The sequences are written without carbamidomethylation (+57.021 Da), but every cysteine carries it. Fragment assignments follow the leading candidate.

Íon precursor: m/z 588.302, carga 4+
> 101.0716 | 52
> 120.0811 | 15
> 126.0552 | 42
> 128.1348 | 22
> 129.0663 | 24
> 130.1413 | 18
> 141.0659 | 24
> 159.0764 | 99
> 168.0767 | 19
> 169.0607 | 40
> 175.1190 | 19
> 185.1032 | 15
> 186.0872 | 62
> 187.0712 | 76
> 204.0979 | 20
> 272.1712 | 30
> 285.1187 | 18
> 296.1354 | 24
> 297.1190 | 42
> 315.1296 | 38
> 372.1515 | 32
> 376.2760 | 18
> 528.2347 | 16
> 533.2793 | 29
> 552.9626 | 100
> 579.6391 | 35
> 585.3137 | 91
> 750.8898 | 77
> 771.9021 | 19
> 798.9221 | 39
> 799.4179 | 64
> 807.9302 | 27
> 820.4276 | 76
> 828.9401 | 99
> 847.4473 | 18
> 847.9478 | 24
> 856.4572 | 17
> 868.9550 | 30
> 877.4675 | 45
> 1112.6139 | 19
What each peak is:
- 101.0716: immonium Q
- 120.0811: immonium F
- 159.0764: a2
- 169.0607: b2-H2O
- 175.1190: y1
- 186.0872: int(QG)
- 187.0712: b2
- 272.1712: y2
- 297.1190: b3-H2O
- 315.1296: b3
- 372.1515: b4
- 528.2347: int(PCNR)
- 552.9626: y14³⁺
- 585.3137: y15³⁺
- 771.9021: y13-NH3²⁺
- 820.4276: y14-NH3²⁺
- 828.9401: y14²⁺
- 868.9550: y15-NH3²⁺
- 877.4675: y15²⁺
- 1112.6139: y10-NH3
Proposed sequence: DAQGQPPPCNRPGFVTVTRPR (90%)
Modifications: only the fixed ones; Explained intensity: 63%; Cleavages seen: 7 of 20; Species: Homo sapiens

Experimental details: The sample was obtained from Homo sapiens. Sample details: material: induced sputum supernatant. Fragmentation = HCD.